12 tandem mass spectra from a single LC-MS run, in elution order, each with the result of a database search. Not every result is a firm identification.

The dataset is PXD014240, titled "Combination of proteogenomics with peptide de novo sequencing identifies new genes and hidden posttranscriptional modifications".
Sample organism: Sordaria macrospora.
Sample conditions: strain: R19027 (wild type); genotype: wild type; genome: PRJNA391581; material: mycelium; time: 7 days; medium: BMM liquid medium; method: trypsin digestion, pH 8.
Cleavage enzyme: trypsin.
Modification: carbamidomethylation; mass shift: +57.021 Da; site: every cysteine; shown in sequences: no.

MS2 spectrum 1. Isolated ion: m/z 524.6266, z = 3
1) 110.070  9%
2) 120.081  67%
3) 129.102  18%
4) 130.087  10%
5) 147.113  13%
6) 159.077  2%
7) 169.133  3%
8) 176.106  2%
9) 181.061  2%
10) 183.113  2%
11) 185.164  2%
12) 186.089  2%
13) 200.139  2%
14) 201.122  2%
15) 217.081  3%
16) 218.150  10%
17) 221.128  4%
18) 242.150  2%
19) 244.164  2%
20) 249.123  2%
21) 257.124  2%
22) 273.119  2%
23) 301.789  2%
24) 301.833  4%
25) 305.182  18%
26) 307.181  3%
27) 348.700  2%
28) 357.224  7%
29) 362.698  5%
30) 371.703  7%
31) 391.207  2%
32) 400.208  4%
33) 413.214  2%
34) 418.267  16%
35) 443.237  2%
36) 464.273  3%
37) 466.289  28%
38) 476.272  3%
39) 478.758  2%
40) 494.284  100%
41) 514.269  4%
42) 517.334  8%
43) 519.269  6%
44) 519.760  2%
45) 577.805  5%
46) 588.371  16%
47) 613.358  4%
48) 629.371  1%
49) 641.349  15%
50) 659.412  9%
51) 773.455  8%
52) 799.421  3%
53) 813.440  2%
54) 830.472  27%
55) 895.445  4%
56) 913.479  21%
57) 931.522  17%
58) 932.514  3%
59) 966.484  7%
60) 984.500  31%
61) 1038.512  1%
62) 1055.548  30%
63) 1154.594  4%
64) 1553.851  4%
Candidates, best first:
1) RISHFTGNAAVLSAK, probability 0.99
Peak labels: y1 = 147.11 | y2 = 218.15 | y3 = 305.18 | y4 = 418.27 | y5 = 517.33 | y6 = 588.37 | y7 = 659.41 | y8 = 773.46 | y9 = 830.47 | y10 = 931.52 | b3 = 357.22 | b4 = 494.28 | b5 = 641.35 | b6^2 = 371.70 | b7 = 799.42 | b7^2 = 400.21 | b9 = 984.50 | b10 = 1055.55 | b11 = 1154.59 | b11^2 = 577.81 | y1-H2O = 129.10 | y1-NH3 = 130.09 | y2-H2O = 200.14 | y2-NH3 = 201.12 | y9-NH3 = 813.44 | b4-H2O = 476.27 | b6-H2O^2 = 362.70 | b7-H2O^2 = 391.21 | b8-H2O = 895.45 | b9-H2O = 966.48 | b10-NH3 = 1038.51 | b10-H2O^2 = 519.27 | b10-NH3^2 = 519.76 | a4 = 466.29 | a5 = 613.36 | TG internal = 159.08 | NA internal = 186.09 | FT-CO internal = 221.13 | AAV internal = 242.15 | FT internal = 249.12 | NAA internal = 257.12 | TGN internal = 273.12 | Imm-H = 110.07 | Imm-F = 120.08

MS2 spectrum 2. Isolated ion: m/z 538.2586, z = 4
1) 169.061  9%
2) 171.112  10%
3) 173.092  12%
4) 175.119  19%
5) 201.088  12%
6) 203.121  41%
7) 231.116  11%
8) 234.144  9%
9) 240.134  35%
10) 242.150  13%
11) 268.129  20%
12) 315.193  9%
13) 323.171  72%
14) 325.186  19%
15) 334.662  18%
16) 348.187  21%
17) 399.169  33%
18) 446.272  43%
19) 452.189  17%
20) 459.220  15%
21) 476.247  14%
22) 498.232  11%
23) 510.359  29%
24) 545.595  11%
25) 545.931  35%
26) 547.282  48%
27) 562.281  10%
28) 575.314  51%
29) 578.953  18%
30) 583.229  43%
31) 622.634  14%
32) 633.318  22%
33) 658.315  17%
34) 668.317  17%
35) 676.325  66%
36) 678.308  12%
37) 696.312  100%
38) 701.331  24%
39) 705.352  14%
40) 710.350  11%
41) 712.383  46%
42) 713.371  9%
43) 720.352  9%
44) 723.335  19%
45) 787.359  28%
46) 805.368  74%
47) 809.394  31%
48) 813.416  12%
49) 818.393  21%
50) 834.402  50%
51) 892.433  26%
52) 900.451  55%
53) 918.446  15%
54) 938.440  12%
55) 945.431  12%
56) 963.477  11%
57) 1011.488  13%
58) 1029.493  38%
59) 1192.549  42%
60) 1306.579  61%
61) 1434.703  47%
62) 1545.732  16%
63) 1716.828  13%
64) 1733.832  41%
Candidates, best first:
1) EGVMVAEKNYESTHETGIR, probability 0.99
Peak labels: y1 = 175.12 | y4 = 446.27 | y5 = 575.31 | y6 = 712.38 | y7 = 813.42 | y8 = 900.45 | y9 = 1029.49 | y10 = 1192.55 | y11 = 1306.58 | y12 = 1434.70 | y14^3 = 545.60 | y15 = 1733.83 | y9-H2O = 1011.49 | y13-H2O = 1545.73 | y14-NH3^2 = 809.39 | y15-NH3 = 1716.83 | b2-H2O = 169.06 | b3-H2O = 268.13 | b4-H2O = 399.17 | b5-H2O = 498.23

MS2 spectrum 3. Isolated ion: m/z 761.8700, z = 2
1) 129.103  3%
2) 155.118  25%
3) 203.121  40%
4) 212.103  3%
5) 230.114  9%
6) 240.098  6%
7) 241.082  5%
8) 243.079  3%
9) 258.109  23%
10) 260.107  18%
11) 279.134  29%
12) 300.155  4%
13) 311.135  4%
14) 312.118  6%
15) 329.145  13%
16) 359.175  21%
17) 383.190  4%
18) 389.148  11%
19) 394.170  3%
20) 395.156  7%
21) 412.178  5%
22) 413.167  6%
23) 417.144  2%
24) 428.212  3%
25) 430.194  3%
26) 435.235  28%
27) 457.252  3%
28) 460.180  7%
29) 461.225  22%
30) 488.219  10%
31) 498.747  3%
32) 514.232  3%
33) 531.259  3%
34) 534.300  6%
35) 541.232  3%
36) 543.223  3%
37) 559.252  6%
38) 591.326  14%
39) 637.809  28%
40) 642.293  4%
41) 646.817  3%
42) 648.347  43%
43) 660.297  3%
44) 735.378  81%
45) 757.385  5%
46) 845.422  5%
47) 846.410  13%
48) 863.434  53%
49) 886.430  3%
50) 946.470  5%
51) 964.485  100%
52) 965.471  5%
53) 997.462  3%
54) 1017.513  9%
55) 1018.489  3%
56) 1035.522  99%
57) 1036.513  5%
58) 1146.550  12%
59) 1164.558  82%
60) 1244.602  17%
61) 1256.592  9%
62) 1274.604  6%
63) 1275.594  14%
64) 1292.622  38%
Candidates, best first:
1) QMEVAMDDTKKAR, probability 0.85
Peak labels: y8 = 964.49 | y9 = 1035.52 | b2 = 260.11 | b3 = 389.15 | b4 = 488.22 | b5 = 559.25 | y8-H2O = 946.47 | y9-H2O = 1017.51 | y9-NH3 = 1018.49 | b2-NH3 = 243.08 | a5 = 531.26 | EVA internal = 300.16

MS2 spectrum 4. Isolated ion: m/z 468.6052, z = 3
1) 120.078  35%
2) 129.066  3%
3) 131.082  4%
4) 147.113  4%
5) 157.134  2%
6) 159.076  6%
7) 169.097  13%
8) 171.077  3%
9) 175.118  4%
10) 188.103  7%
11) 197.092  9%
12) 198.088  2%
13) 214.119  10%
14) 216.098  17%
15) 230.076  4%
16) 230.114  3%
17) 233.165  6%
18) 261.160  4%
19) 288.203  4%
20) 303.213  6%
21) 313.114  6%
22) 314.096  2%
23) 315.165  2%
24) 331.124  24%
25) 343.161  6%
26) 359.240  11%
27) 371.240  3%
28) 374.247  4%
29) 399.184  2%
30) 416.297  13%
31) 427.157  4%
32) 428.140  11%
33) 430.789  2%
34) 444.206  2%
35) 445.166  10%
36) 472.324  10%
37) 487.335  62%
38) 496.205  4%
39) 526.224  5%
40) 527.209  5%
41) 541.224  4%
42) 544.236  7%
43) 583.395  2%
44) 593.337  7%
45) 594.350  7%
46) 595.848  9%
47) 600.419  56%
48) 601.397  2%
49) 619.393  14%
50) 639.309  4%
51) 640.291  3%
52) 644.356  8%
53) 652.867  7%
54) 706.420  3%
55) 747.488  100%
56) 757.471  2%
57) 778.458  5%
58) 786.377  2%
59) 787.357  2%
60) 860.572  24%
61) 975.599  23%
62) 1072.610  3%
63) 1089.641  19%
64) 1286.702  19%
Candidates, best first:
1) VNTNDIFIALRK, probability 0.99
Peak labels: y1 = 147.11 | y2 = 303.21 | y3 = 416.30 | y4 = 487.34 | y5 = 600.42 | y6 = 747.49 | y6^2 = 374.25 | y7 = 860.57 | y7^2 = 430.79 | y8 = 975.60 | y9 = 1089.64 | y10^2 = 595.85 | y11^2 = 652.87 | b2 = 214.12 | b3 = 315.17 | b5 = 544.24 | y5-NH3 = 583.40 | y9-NH3 = 1072.61 | y11-NH3^2 = 644.36 | b2-NH3 = 197.09 | b5-H2O = 526.22 | b5-NH3 = 527.21 | b6-H2O = 639.31 | b6-NH3 = 640.29 | b7-H2O = 786.38 | b7-NH3 = 787.36 | NT-CO internal = 188.10 | NT-H2O internal = 198.09 | NT internal = 216.10 | ND internal = 230.08 | IF-CO internal = 233.17 | IF internal = 261.16 | TND-H2O internal = 313.11 | TND internal = 331.12 | NDI internal = 343.16 | TNDI internal = 444.21 | NTND internal = 445.17

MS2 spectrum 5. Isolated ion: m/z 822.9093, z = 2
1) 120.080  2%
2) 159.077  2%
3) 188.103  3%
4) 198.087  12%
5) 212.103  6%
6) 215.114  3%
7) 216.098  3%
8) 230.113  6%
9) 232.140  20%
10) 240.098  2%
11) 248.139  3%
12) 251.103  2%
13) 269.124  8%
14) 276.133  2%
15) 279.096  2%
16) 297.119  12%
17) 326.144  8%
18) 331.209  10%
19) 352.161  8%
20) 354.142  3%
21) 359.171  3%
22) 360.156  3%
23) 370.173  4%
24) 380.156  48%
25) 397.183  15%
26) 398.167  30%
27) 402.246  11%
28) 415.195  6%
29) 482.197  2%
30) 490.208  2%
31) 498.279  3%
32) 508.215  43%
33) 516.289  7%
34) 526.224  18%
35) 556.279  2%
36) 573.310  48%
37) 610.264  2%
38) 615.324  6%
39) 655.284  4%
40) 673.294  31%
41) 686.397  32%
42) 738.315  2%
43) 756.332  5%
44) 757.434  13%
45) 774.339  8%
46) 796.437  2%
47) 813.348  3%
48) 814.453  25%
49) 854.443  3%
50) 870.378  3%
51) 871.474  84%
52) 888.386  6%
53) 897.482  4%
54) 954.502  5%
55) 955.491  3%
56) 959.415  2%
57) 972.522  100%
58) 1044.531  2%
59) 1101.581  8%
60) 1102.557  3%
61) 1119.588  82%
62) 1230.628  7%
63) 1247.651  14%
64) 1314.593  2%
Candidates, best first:
1) (pyro)-QAGGTQFTGGALGNAVRG, probability 0.99
Peak labels: y2 = 232.14 | y3 = 331.21 | y4 = 402.25 | y5 = 516.29 | y6 = 573.31 | y7 = 686.40 | y8 = 757.43 | y9 = 814.45 | y10 = 871.47 | y11 = 972.52 | y12 = 1119.59 | y13 = 1247.65 | b3 = 240.10 | b4 = 297.12 | b5 = 398.17 | b6 = 526.22 | b7 = 673.29 | b8 = 774.34 | b10 = 888.39 | b11 = 959.42 | y2-NH3 = 215.11 | y6-NH3 = 556.28 | y10-NH3 = 854.44 | y11-NH3 = 955.49 | y12-H2O = 1101.58 | y12-NH3 = 1102.56 | y13-NH3 = 1230.63 | y13-H2O^2 = 615.32 | b5-H2O = 380.16 | b6-H2O = 508.22 | b7-H2O = 655.28 | b8-H2O = 756.33 | b9-H2O = 813.35 | b10-H2O = 870.38 | a3 = 212.10 | a4 = 269.12 | a5 = 370.17 | GT internal = 159.08 | GGT-H2O internal = 198.09 | GGT internal = 216.10 | TQ internal = 230.11 | QF-CO internal = 248.14 | QF internal = 276.13 | Imm-F = 120.08

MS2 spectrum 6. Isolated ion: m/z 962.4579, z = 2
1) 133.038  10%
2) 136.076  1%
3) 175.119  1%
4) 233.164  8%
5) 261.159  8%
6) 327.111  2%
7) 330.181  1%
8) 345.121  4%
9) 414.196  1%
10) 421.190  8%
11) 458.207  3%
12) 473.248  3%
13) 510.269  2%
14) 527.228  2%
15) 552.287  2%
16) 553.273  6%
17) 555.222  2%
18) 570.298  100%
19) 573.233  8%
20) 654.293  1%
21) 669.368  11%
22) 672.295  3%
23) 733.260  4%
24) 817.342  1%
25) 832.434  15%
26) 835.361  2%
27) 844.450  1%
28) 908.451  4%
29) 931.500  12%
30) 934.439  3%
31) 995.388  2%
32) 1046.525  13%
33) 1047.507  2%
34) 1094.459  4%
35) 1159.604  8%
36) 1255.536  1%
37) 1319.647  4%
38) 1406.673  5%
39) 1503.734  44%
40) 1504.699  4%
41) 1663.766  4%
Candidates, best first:
1) LFCPSCLDVYVPPNSR, probability 0.99
Peak labels: y1 = 175.12 | y4 = 473.25 | y5 = 570.30 | y6 = 669.37 | y7 = 832.43 | y8 = 931.50 | y9 = 1046.53 | y10 = 1159.60 | y11 = 1319.65 | y12 = 1406.67 | y13 = 1503.73 | y14 = 1663.77 | b2 = 261.16 | b3 = 421.19 | b10 = 1255.54 | y5-H2O = 552.29 | y5-NH3 = 553.27 | a2 = 233.16 | CPS-H2O internal = 327.11 | CPS internal = 345.12 | PSCL internal = 458.21 | PSCLD internal = 573.23 | Imm-Y = 136.08

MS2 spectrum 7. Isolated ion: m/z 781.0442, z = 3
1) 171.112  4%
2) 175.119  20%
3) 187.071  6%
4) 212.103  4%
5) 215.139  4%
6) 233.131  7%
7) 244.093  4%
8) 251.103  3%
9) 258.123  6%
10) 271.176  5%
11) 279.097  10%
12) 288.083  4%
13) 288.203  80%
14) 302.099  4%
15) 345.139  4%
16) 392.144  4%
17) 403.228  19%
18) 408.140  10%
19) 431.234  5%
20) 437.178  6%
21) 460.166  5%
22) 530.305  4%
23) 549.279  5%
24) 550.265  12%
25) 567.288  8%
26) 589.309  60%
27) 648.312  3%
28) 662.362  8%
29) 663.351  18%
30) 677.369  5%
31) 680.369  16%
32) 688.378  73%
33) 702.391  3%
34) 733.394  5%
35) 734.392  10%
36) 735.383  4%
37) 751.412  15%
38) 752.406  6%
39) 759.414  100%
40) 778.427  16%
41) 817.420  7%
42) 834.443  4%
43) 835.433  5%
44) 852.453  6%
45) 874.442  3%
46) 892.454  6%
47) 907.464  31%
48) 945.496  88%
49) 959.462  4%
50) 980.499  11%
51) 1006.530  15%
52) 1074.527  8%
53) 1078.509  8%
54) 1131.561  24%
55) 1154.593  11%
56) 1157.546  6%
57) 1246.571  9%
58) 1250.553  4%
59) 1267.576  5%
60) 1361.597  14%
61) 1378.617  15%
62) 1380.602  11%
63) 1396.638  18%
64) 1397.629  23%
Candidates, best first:
1) QTSHLLATGADDGEWAVWDLR, probability 0.99
Peak labels: y1 = 175.12 | y2 = 288.20 | y3 = 403.23 | y4 = 589.31 | y5 = 688.38 | y6 = 759.41 | y7 = 945.50 | y8 = 1074.53 | y9 = 1131.56 | y10 = 1246.57 | y11 = 1361.60 | b5 = 567.29 | b6 = 680.37 | b7 = 751.41 | b8 = 852.45 | b10 = 980.50 | b13 = 1267.58 | b14 = 1396.64 | y2-NH3 = 271.18 | b2-H2O = 212.10 | b4-NH3 = 437.18 | b5-H2O = 549.28 | b5-NH3 = 550.27 | b6-H2O = 662.36 | b6-NH3 = 663.35 | b7-H2O = 733.39 | b7-NH3 = 734.39 | b8-H2O = 834.44 | b8-NH3 = 835.43 | b9-NH3 = 892.45 | b11-NH3 = 1078.51 | b13-NH3 = 1250.55 | b14-H2O = 1378.62 | AV internal = 171.11 | AD internal = 187.07 | GAD internal = 244.09 | WA internal = 258.12 | DDG internal = 288.08 | ADD internal = 302.10 | TGAD internal = 345.14

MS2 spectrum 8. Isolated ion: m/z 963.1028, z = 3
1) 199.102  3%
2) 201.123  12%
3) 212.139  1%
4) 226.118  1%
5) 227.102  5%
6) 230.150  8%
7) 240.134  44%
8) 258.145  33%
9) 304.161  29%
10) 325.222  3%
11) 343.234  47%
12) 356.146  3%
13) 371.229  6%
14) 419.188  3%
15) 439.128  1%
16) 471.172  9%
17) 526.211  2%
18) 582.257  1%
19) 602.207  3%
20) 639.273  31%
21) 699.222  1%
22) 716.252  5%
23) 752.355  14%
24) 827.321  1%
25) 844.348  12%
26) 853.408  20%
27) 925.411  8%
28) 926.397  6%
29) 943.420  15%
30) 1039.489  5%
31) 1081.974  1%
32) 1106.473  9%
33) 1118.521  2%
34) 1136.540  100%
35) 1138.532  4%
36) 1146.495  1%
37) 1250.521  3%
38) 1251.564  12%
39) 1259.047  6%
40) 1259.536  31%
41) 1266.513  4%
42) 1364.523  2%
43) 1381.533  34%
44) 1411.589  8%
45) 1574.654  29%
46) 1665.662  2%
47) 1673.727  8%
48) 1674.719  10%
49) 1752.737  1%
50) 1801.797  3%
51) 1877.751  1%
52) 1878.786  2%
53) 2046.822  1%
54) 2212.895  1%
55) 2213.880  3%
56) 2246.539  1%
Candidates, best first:
1) ISGIPEEDMNKVYCDPWTIGYDER, probability 0.99
Peak labels: y2 = 304.16 | y3 = 419.19 | y4 = 582.26 | y5 = 639.27 | y6 = 752.36 | y7 = 853.41 | y8 = 1039.49 | y9 = 1136.54 | y10 = 1251.56 | y11 = 1411.59 | y12 = 1574.65 | y13 = 1673.73 | y14 = 1801.80 | y20^2 = 1259.05 | y23^3 = 925.41 | b2 = 201.12 | b3 = 258.15 | b4 = 371.23 | y9-H2O = 1118.52 | y20-NH3^2 = 1250.52 | b3-H2O = 240.13 | a3 = 230.15 | a4 = 343.23 | PE internal = 227.10 | PEE internal = 356.15 | YCD internal = 439.13 | PEED internal = 471.17 | PEEDMN internal = 716.25 | y13 isotope = 1674.72

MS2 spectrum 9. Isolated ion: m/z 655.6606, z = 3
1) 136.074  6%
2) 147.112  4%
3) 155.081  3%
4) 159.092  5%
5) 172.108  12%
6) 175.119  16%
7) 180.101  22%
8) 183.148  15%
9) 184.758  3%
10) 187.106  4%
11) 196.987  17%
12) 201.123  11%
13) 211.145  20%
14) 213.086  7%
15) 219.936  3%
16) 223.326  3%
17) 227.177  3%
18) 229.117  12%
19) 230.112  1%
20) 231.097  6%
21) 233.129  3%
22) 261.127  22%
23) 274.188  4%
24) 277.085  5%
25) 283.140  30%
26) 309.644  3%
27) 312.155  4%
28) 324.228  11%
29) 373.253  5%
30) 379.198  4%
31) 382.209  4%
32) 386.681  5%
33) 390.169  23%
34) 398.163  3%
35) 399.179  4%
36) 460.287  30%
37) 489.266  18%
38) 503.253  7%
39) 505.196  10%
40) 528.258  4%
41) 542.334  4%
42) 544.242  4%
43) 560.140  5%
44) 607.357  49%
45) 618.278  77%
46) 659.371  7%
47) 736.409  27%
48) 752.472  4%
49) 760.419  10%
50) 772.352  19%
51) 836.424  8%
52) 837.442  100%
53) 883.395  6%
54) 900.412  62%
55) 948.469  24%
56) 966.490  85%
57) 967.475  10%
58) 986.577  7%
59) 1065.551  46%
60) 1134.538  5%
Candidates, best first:
1) IM(ox)EIDPGQVETEFSVVR, probability 0.99
Peak labels: y1 = 175.12 | y2 = 274.19 | y3 = 373.25 | y4 = 460.29 | y5 = 607.36 | y7 = 837.44 | y8 = 966.49 | y9 = 1065.55 | b2 = 261.13 | b3 = 390.17 | b4 = 503.25 | b5 = 618.28 | b7 = 772.35 | b8 = 900.41 | y8-H2O = 948.47 | b8-NH3 = 883.40 | a2 = 233.13 | PG internal = 155.08 | SV internal = 187.11 | ID-CO internal = 201.12 | DP internal = 213.09 | ID internal = 229.12 | ET internal = 231.10 | M(ox)E internal = 277.09 | PGQ internal = 283.14 | PGQV internal = 382.21 | DPGQ internal = 398.16 | M(ox)EID internal = 505.20
Probable second peptide in the scan: PLILITGLPTSGK, charge 2, m/z 655.41; its peaks: y1 = 147.11 | b2 = 211.15 | b3 = 324.23 | y5 = 489.27 | y7 = 659.37 | y8 = 760.42

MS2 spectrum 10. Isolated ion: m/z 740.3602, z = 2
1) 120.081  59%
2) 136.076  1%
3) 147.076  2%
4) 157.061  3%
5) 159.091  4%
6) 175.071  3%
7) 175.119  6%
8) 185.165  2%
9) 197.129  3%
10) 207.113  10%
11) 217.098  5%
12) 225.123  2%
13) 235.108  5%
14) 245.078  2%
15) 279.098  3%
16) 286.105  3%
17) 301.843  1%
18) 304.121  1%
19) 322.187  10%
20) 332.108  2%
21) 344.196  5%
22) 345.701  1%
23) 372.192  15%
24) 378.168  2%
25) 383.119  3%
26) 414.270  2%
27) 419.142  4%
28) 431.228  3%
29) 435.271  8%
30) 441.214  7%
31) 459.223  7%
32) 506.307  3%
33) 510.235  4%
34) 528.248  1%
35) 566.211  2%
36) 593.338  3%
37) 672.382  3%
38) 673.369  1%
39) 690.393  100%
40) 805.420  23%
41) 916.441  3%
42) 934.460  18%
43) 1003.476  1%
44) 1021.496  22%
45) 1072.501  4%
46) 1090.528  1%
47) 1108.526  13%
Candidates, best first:
1) (pyro)-QLFSSEDPSALFR, probability 0.99
Peak labels: y1 = 175.12 | y2 = 322.19 | y3 = 435.27 | y4 = 506.31 | y5 = 593.34 | y6 = 690.39 | y6^2 = 345.70 | y7 = 805.42 | y8 = 934.46 | y9 = 1021.50 | y10 = 1108.53 | b2 = 225.12 | b3 = 372.19 | b4 = 459.22 | y6-H2O = 672.38 | y6-NH3 = 673.37 | y9-H2O = 1003.48 | b2-H2O = 207.11 | b4-H2O = 441.21 | b5-H2O = 528.25 | a2 = 197.13 | a3 = 344.20 | a4 = 431.23 | SS-CO internal = 147.08 | SS-H2O internal = 157.06 | SS internal = 175.07 | FS-H2O internal = 217.10 | FS internal = 235.11 | ED internal = 245.08 | SED internal = 332.11 | SSED internal = 419.14 | Imm-F = 120.08

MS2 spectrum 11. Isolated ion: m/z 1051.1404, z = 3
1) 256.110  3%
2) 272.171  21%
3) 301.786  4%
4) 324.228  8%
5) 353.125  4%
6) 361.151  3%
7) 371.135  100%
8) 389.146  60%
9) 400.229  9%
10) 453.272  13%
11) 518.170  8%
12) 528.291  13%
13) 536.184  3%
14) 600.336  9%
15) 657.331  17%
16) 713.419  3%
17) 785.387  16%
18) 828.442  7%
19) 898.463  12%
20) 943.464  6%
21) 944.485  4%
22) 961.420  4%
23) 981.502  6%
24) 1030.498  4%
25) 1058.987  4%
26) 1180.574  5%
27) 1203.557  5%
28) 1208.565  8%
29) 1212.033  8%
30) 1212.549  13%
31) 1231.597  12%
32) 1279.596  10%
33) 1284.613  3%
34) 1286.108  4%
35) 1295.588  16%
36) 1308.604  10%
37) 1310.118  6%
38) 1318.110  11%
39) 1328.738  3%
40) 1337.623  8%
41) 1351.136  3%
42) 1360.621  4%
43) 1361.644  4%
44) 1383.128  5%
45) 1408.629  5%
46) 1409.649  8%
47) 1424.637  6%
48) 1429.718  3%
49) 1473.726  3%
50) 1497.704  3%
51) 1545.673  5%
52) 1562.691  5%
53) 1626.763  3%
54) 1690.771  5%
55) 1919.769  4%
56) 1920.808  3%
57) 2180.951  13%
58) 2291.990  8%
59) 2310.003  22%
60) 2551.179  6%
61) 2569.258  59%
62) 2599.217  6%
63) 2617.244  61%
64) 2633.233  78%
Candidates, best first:
1) DSWM(ox)PIIEFLDDQHESYMLQEQQPR, probability 0.80
2) DSWMPIIEFLDDQHESYM(ox)LQEQQPR, probability 0.10
Localization is not certain.
Peak labels (top candidate): y2 = 272.17 | y3 = 400.23 | y4 = 528.29 | y5 = 657.33 | y6 = 785.39 | y7 = 898.46 | y10 = 1279.60 | y11 = 1408.63 | y19^2 = 1203.56 | y21^2 = 1308.60 | b3 = 389.15 | b4 = 536.18 | y21-NH3 = 2599.22 | b3-H2O = 371.14 | b4-H2O = 518.17 | a3 = 361.15 | PII internal = 324.23 | PIIE internal = 453.27 | PIIEF internal = 600.34 | PIIEFL internal = 713.42

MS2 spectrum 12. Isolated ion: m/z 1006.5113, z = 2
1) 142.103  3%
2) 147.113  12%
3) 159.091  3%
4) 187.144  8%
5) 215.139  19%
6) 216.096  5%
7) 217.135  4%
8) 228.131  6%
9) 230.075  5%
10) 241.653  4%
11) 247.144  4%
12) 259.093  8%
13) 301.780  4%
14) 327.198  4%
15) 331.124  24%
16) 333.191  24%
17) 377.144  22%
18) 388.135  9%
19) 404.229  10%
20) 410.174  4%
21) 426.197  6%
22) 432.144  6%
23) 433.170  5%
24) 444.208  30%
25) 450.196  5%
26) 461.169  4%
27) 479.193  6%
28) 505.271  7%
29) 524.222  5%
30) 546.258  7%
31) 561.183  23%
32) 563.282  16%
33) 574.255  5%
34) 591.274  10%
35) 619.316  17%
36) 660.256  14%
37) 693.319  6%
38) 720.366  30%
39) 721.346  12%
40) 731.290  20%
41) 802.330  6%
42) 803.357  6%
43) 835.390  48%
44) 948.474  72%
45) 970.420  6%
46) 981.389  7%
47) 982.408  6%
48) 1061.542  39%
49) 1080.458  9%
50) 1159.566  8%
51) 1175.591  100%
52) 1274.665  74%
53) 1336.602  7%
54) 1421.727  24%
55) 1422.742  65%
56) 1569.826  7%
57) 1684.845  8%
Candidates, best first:
1) LTNDFFVNLLDTNTAWK, probability 0.99
Peak labels: y1 = 147.11 | y2 = 333.19 | y3 = 404.23 | y4 = 505.27 | y5 = 619.32 | y6 = 720.37 | y7 = 835.39 | y8 = 948.47 | y9 = 1061.54 | y10 = 1175.59 | y11 = 1274.67 | y12 = 1421.73 | b2 = 215.14 | b4 = 444.21 | b5 = 591.27 | b4-H2O = 426.20 | b5-NH3 = 574.26 | a2 = 187.14 | a5 = 563.28 | TN internal = 216.10 | NL internal = 228.13 | ND internal = 230.08 | FV internal = 247.14 | VNL internal = 327.20 | TND internal = 331.12 | NDF internal = 377.14 | Imm-W = 159.09